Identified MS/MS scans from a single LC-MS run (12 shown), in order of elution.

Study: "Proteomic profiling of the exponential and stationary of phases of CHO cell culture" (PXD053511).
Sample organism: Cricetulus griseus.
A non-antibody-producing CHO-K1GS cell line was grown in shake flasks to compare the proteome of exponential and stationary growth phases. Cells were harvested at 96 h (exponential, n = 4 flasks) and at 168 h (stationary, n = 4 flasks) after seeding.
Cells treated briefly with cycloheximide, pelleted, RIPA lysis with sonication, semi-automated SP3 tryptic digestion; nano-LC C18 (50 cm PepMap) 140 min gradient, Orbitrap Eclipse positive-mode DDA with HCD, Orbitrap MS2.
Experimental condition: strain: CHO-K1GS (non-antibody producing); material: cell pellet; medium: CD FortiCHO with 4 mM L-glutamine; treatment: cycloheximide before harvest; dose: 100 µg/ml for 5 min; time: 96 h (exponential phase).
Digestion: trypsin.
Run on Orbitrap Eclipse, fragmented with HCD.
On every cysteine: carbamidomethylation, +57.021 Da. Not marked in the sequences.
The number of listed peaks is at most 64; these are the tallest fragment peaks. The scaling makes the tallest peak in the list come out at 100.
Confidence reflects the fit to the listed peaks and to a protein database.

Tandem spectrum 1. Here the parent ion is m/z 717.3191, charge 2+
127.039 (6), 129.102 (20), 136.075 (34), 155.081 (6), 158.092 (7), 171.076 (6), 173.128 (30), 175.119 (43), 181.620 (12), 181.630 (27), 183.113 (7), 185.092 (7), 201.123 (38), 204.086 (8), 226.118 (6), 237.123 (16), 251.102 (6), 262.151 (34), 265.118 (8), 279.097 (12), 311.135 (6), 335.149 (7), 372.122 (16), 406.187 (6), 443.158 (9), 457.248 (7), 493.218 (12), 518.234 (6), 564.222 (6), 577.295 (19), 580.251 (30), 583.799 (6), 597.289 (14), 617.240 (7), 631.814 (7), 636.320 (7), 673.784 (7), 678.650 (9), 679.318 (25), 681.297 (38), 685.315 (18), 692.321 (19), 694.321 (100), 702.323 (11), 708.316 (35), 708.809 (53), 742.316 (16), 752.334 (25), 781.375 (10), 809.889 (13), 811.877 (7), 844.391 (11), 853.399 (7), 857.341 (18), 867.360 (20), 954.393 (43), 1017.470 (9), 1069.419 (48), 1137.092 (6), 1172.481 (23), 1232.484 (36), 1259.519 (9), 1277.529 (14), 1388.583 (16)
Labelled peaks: 175.119 (y1), 262.151 (y2), 577.295 (y5), 692.321 (y6), 1277.529 (y11), 742.316 (b6), 857.341 (b7), 1172.481 (b10), 1259.519 (b11), 158.092 (y1-NH3), 708.316 (parent-H2O(2+)), 708.809 (parent-NH3(2+)), 136.075 (immonium Y)
Putative peptide: RGYSYDDSVESR [probable, 90%]
Probably mixed in: VTYDSDATSSACR, 2+, precursor 716.81. Ions: 201.123 (b2), 335.149 (y2), 406.187 (y3), 493.218 (y4), 580.251 (y5), 681.297 (y6), 752.334 (y7), 867.360 (y8), 954.393 (y9), 1069.419 (y10), 1232.484 (y11)

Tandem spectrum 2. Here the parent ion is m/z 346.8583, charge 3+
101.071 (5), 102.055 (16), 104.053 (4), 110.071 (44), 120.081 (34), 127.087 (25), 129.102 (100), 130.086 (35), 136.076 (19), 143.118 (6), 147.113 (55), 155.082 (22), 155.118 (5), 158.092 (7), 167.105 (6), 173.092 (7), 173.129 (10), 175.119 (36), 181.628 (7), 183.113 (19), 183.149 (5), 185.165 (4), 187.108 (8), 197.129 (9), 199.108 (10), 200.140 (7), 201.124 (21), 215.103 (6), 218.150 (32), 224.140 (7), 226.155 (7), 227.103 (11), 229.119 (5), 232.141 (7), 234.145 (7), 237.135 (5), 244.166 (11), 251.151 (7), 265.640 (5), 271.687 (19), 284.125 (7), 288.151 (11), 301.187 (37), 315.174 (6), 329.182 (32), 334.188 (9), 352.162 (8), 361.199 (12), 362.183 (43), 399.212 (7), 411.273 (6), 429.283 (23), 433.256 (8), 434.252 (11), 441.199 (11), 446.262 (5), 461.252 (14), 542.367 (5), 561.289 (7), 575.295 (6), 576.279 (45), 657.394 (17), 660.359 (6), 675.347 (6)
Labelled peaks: 147.113 (y1), 218.150 (y2), 446.262 (y4), 561.289 (y5), 660.359 (y6), 399.212 (y7(2+)), 129.102 (y1-H2O), 130.086 (y1-NH3), 200.140 (y2-H2O), 201.124 (y2-NH3), 329.182 (y3-H2O), 224.140 (b2-H2O), 361.199 (b3-H2O), 362.183 (b3-NH3), 461.252 (b4-NH3), 575.295 (b5-H2O), 576.279 (b5-NH3), 288.151 (b5-H2O(2+)), 675.347 (b6-NH3), 101.071 (a1), 352.162 (HVD internal), 102.055 (immonium E), 110.071 (immonium H)
Putative peptide: QIHVDVEAK [secure, 99%]
Probably mixed in: GPEVDIKGPK, 3+, precursor 347.20. Ions: 155.082 (b2), 244.166 (y2), 284.125 (b3), 301.187 (y3), 429.283 (y4), 542.367 (y5), 657.394 (y6)

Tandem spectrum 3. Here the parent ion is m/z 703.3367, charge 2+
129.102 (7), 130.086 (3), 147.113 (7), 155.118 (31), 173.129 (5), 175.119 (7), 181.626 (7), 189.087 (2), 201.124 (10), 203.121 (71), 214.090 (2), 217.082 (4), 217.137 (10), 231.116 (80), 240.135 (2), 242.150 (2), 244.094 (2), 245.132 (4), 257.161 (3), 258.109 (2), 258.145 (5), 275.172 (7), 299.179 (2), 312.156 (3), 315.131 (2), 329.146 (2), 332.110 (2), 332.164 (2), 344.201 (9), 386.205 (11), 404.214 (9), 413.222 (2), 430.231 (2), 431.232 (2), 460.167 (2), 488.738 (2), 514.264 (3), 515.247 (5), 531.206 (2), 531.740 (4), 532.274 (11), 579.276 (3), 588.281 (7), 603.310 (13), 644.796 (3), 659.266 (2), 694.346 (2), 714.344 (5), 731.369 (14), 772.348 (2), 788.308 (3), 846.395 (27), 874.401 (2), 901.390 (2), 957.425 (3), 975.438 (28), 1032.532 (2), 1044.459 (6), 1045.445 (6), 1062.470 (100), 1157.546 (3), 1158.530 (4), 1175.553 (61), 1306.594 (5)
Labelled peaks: 147.113 (y1), 275.172 (y2), 404.214 (y3), 532.274 (y4), 603.310 (y5), 731.369 (y6), 846.395 (y7), 975.438 (y8), 1062.470 (y9), 531.740 (y9(2+)), 1175.553 (y10), 588.281 (y10(2+)), 1306.594 (y11), 231.116 (b2), 344.201 (b3), 431.232 (b4), 874.401 (b8), 129.102 (y1-H2O), 130.086 (y1-NH3), 257.161 (y2-H2O), 258.145 (y2-NH3), 386.205 (y3-H2O), 514.264 (y4-H2O), 515.247 (y4-NH3), 714.344 (y6-NH3), 957.425 (y8-H2O), 1044.459 (y9-H2O), 1045.445 (y9-NH3), 1157.546 (y10-H2O), 1158.530 (y10-NH3), 579.276 (y10-H2O(2+)), 644.796 (y11-H2O(2+)), 413.222 (b4-H2O), 203.121 (a2), 173.129 (IS-CO internal), 189.087 (SE-CO internal), 201.124 (IS internal), 217.082 (SE internal), 217.137 (MI-CO internal), 244.094 (DQ internal), 245.132 (MI internal), 258.109 (QE internal), 315.131 (DQA internal), 329.146 (AQE internal), 332.110 (SED internal), 332.164 (MIS internal), 460.167 (SEDQ internal)
Putative peptide: VMISEDQAQEQK [secure, 99%]

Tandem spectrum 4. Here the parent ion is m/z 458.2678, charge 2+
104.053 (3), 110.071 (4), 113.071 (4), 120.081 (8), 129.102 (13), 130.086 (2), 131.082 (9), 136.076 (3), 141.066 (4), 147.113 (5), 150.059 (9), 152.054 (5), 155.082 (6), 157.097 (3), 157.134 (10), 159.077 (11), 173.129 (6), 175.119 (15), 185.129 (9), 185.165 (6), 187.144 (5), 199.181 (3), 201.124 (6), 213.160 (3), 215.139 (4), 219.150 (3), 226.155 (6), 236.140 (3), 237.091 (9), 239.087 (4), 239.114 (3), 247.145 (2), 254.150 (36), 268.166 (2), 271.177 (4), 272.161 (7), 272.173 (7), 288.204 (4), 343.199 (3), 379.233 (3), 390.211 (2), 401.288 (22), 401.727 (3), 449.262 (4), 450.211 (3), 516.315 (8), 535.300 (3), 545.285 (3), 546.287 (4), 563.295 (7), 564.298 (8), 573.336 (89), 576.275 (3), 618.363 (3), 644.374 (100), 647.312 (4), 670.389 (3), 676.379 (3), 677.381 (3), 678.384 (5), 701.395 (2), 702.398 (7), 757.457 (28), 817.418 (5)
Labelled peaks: 175.119 (y1), 288.204 (y2), 401.288 (y3), 516.315 (y4), 573.336 (y5), 644.374 (y6), 757.457 (y7), 379.233 (y7(2+)), 159.077 (b2), 272.161 (b3), 343.199 (b4), 271.177 (y2-NH3), 141.066 (b2-H2O), 254.150 (b3-H2O), 131.082 (a2), 449.262 (parent-H2O(2+)), 157.134 (LA-CO internal), 185.129 (LA internal), 187.144 (TL-CO internal), 215.139 (TL internal)
Putative peptide: GTLAGDILR [secure, 99%]

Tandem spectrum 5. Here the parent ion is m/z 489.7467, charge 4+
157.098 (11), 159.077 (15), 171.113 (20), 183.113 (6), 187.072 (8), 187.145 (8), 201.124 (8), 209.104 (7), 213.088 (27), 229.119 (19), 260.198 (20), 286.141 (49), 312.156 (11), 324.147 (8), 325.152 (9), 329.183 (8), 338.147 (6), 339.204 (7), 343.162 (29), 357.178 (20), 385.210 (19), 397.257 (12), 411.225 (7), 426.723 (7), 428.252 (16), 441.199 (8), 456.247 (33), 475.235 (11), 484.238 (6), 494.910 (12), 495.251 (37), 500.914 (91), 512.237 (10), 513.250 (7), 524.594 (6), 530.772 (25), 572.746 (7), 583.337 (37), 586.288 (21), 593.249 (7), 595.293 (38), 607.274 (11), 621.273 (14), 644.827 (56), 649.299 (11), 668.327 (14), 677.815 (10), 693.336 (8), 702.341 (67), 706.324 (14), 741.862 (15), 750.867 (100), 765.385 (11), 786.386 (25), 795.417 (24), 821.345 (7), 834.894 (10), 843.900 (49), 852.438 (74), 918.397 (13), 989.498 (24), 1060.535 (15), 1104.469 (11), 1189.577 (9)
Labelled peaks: 260.198 (y2), 397.257 (y3), 583.337 (y4), 795.417 (y6), 852.438 (y7), 426.723 (y7(2+)), 989.498 (y8), 495.251 (y8(2+)), 1060.535 (y9), 530.772 (y9(2+)), 1189.577 (y10), 595.293 (y10(2+)), 644.827 (y11(2+)), 702.341 (y12(2+)), 750.867 (y13(2+)), 500.914 (y13(3+)), 786.386 (y14(2+)), 524.594 (y14(3+)), 843.900 (y15(2+)), 157.098 (b2), 385.210 (b4), 456.247 (b5), 668.327 (b7), 586.288 (y10-H2O(2+)), 693.336 (y12-H2O(2+)), 741.862 (y13-H2O(2+)), 834.894 (y15-H2O(2+)), 428.252 (a5), 159.077 (DA-CO internal), 171.113 (GI internal), 187.072 (DA internal), 201.124 (ID-CO internal), 209.104 (AH internal), 213.088 (PD internal), 229.119 (ID internal), 286.141 (GID internal), 312.156 (PDV internal), 324.147 (WH internal), 338.147 (EAH internal), 357.178 (GIDA internal), 441.199 (PDVE internal), 512.237 (PDVEA internal), 649.299 (PDVEAH internal)
Putative peptide: VGIDAPDVEAHGPDWHLK [secure, 99%]

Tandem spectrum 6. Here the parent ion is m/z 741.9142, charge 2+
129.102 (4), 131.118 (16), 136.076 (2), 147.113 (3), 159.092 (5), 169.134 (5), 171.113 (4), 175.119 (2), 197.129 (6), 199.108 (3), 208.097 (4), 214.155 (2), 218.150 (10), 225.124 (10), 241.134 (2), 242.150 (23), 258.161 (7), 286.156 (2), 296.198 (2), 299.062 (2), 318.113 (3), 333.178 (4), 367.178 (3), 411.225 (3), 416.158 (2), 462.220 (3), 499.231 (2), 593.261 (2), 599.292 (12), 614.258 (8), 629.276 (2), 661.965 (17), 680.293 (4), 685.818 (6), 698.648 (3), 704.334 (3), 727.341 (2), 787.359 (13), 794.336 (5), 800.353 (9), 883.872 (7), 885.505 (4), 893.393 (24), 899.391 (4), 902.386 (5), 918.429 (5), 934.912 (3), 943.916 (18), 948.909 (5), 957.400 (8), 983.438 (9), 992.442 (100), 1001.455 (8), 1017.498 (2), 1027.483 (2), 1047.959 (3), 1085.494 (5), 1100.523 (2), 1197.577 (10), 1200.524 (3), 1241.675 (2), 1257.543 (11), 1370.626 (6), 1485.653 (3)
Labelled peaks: 147.113 (y1), 885.505 (y8), 1241.675 (y11), 242.150 (b2), 129.102 (y1-H2O), 225.124 (b2-NH3), 214.155 (a2)
Putative peptide: LQVEQPALQELSK [probable, 90%]
Probably mixed in: LQPTWNDLGDKYNSMEDAK, 3+, precursor 742.35. Ions: 218.150 (y2), 333.178 (y3), 462.220 (y4), 593.261 (y5), 680.293 (y6), 794.336 (y7), 957.400 (y8), 1085.494 (y9), 1200.524 (y10), 1257.543 (y11), 1370.626 (y12), 1485.653 (y13)

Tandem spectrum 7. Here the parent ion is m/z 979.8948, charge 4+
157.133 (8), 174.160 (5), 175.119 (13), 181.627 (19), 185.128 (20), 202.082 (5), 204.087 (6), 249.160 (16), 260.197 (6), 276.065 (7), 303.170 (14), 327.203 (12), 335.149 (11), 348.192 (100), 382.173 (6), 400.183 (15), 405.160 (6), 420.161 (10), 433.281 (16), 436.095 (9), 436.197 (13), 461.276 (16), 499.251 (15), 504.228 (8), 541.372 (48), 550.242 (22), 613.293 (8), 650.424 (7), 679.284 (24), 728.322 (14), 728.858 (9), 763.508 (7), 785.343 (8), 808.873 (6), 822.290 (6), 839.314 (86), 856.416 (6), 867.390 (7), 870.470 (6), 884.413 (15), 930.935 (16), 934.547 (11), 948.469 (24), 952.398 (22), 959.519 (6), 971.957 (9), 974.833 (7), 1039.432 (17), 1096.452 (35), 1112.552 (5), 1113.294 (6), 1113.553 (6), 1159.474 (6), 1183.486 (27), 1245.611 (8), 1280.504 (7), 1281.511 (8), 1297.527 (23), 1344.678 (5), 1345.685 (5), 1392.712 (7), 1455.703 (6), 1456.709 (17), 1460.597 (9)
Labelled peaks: 175.119 (y1), 335.149 (y2), 436.197 (y3), 550.242 (y4), 679.284 (y5), 839.314 (y6), 420.161 (y6(2+)), 952.398 (y7), 1039.432 (y8), 1096.452 (y9), 1183.486 (y10), 1297.527 (y11), 1460.597 (y12), 185.128 (b2), 348.192 (b3), 461.276 (b4), 959.519 (b9), 1245.611 (b12), 1344.678 (b13), 822.290 (y6-NH3), 1280.504 (y11-NH3), 157.133 (a2), 433.281 (a4), 202.082 (NS internal), 276.065 (CD internal), 400.183 (PSSQ internal), 436.095 (CDC internal), 499.251 (PSSQV internal), 613.293 (PSSQVN internal), 1281.511 (y11-NH3 13C), 1345.685 (b13 13C)
Putative peptide: ALYIPSSQVNDGVCDCCDGTDEYNSGSICENTCR [secure, 99%]

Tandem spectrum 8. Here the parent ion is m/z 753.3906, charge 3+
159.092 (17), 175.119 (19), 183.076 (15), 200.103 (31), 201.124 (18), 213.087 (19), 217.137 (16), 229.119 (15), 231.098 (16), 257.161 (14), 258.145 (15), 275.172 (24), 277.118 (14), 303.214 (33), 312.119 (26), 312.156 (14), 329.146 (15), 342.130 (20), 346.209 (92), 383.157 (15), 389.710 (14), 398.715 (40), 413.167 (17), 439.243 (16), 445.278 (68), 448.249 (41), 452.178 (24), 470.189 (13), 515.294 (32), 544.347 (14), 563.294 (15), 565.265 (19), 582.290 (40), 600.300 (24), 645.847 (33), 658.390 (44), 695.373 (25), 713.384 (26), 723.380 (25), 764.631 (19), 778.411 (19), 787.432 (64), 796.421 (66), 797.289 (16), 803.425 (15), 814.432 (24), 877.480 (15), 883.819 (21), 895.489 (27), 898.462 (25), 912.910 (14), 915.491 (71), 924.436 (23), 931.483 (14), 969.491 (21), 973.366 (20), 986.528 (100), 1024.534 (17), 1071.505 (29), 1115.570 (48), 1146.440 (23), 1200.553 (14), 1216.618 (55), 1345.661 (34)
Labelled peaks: 275.172 (y2), 346.209 (y3), 445.278 (y4), 544.347 (y5), 658.390 (y6), 787.432 (y7), 915.491 (y8), 986.528 (y9), 1115.570 (y10), 1216.618 (y11), 1345.661 (y12), 200.103 (b2), 329.146 (b3), 600.300 (b6), 713.384 (b7), 814.432 (b8), 257.161 (y2-H2O), 258.145 (y2-NH3), 898.462 (y8-NH3), 183.076 (b2-NH3), 312.119 (b3-NH3), 383.157 (b4-NH3), 470.189 (b5-NH3), 582.290 (b6-H2O), 695.373 (b7-H2O), 796.421 (b8-H2O), 895.489 (b9-H2O), 1024.534 (b10-H2O), 201.124 (SI internal), 213.087 (ET-H2O internal), 229.119 (VE internal), 231.098 (ET internal)
Putative peptide: QAEASILTVETEAQENVVAQK [secure, 99%]

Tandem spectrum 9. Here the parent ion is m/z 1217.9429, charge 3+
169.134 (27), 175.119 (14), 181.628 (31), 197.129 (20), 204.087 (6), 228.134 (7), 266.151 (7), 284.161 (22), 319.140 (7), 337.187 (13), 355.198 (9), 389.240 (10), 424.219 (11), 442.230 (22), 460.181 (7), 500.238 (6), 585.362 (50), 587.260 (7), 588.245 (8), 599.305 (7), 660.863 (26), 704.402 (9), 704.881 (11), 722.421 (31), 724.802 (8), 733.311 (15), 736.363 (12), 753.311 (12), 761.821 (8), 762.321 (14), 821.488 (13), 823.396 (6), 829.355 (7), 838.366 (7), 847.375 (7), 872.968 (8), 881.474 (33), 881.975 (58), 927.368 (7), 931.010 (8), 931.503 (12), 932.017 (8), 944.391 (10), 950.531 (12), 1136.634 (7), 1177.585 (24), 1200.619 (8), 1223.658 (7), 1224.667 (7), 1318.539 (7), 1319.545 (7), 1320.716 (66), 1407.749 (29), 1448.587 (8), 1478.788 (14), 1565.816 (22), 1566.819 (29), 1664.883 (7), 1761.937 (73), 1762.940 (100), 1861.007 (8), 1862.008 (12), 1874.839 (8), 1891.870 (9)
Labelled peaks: 389.240 (y3), 585.362 (y5), 722.421 (y6), 821.488 (y7), 950.531 (y8), 1136.634 (y10), 1223.658 (y11), 1320.716 (y12), 660.863 (y12(2+)), 1407.749 (y13), 1478.788 (y14), 1565.816 (y15), 1664.883 (y16), 1761.937 (y17), 881.474 (y17(2+)), 1861.007 (y18), 931.010 (y18(2+)), 1224.667 (y24(2+)), 1318.539 (b14), 704.402 (y6-H2O), 872.968 (y17-NH3(2+)), 460.181 (b5-NH3), 587.260 (b6-H2O), 588.245 (b6-NH3), 944.391 (b10-NH3), 1448.587 (b15-NH3), 169.134 (VP-CO internal), 197.129 (VP internal), 228.134 (GLG internal), 266.151 (PVS-H2O internal), 284.161 (PVS internal), 319.140 (GFN internal), 355.198 (PVSA internal), 442.230 (PVSAS internal), 500.238 (PSSVE internal), 599.305 (PSSVEV internal), 881.975 (y17(2+) 13C), 1319.545 (b14 13C), 1566.819 (y15 13C), 1762.940 (y17 13C), 1862.008 (y18 13C)
Putative peptide: GTGFNQNNGAGGENFGLGVVPVSASPSSVEVHPVLEK [probable, 90%]

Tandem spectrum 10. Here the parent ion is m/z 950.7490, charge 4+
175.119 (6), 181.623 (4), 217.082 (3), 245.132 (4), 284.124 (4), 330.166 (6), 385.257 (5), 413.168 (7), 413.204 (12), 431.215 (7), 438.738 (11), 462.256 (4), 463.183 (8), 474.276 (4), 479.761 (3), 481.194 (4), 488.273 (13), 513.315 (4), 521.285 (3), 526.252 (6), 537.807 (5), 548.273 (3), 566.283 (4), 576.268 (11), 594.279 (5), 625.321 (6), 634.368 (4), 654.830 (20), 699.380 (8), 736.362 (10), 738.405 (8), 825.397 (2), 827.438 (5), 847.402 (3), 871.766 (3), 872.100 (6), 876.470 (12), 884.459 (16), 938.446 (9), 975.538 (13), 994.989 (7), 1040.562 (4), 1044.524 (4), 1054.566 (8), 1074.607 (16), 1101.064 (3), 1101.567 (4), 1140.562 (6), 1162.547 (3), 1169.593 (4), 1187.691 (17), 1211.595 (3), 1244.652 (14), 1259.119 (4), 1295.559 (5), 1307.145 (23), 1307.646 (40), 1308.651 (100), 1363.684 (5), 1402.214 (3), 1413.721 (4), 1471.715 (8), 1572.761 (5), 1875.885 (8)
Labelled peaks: 175.119 (y1), 385.257 (y3), 513.315 (y4), 699.380 (y6), 827.438 (y8), 884.459 (y9), 1054.566 (y11), 1169.593 (y12), 825.397 (y16(2+)), 1875.885 (y18), 938.446 (y18(2+)), 994.989 (y19(2+)), 1044.524 (y20(2+)), 1101.064 (y21(2+)), 1307.145 (y25(2+)), 871.766 (y25(3+)), 1363.684 (y26(2+)), 521.285 (b5), 634.368 (b6), 876.470 (b8), 438.738 (b8(2+)), 975.538 (b9), 488.273 (b9(2+)), 1074.607 (b10), 537.807 (b10(2+)), 1187.691 (b11), 1402.214 (b26(2+)), 479.761 (b9-NH3(2+)), 284.124 (PGE internal), 413.168 (PGEE internal), 526.252 (PGEEL internal), 625.321 (PGEELV internal), 872.100 (y25(3+) 13C), 1101.567 (y21(2+) 13C), 1307.646 (y25(2+) 13C)
Putative peptide: VAHNVLNQVVLPGEELVLPEHEDVDGLGGAGEQPLR [secure, 99%]
Probably mixed in: TDITYPAGFM[Oxidation]DVISIDK, 2+, precursor 951.47. Ions: 217.082 (b2), 330.166 (b3), 431.215 (b4), 462.256 (y4), 594.279 (b5), 1140.562 (y10), 1211.595 (y11), 1308.651 (y12), 1471.715 (y13), 1572.761 (y14)

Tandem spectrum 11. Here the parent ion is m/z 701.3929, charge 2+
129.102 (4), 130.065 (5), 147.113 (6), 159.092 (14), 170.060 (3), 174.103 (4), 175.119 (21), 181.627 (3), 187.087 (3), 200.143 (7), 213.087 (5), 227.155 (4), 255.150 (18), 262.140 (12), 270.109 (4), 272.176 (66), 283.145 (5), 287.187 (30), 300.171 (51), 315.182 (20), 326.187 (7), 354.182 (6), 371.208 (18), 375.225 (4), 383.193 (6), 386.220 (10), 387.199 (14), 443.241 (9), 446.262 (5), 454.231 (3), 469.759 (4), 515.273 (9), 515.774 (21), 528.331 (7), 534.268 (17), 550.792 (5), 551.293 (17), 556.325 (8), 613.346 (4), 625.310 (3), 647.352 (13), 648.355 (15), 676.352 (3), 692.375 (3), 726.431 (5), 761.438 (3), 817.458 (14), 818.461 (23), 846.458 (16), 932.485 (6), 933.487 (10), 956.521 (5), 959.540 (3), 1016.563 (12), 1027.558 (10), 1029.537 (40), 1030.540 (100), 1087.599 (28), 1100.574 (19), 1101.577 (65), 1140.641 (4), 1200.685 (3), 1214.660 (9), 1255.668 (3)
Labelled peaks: 147.113 (y1), 262.140 (y2), 375.225 (y3), 446.262 (y4), 956.521 (b9), 1027.558 (b10), 1140.641 (b11), 1255.668 (b12), 129.102 (y1-H2O), 383.193 (b4-NH3), 469.759 (b9-H2O(2+))
Putative peptide: LQASIEASRALDK [probable, 90%]
Probably mixed in: WLAPDGLIFPDR, 2+, precursor 700.37. Ions: 175.119 (y1), 300.171 (b2), 371.208 (b3), 387.199 (y3), 534.268 (y4), 647.352 (y5), 817.458 (y7), 932.485 (y8), 1029.537 (y9), 1100.574 (y10)

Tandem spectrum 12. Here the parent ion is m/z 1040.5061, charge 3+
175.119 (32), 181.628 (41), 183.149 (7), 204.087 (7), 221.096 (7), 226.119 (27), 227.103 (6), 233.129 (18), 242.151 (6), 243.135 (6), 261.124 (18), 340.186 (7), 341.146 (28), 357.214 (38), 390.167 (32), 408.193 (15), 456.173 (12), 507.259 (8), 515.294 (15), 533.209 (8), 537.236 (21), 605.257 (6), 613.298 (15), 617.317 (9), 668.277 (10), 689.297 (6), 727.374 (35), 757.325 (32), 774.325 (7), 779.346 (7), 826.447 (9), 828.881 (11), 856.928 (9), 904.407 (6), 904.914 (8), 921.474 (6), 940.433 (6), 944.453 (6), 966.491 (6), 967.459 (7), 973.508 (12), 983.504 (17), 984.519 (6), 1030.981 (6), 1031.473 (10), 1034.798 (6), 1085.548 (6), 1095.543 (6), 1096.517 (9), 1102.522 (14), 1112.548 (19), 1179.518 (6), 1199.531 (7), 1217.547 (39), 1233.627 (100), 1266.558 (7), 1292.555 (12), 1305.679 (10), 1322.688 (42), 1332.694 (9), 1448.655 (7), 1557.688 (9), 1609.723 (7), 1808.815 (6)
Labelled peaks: 175.119 (y1), 515.294 (y5), 727.374 (y7), 826.447 (y8), 973.508 (y9), 1233.627 (y11), 617.317 (y11(2+)), 1332.694 (y12), 613.298 (b5), 1102.522 (b9), 1217.547 (b10), 1557.688 (b13), 1199.531 (b10-H2O), 183.149 (a2), 341.146 (DPQ internal), 408.193 (PYF internal), 456.173 (DPQD internal), 507.259 (VPYF internal), 605.257 (PQTYD internal)
Putative peptide: IPDWTPQTYDPQDVMVPYFVPDTPAAR [probable, 90%]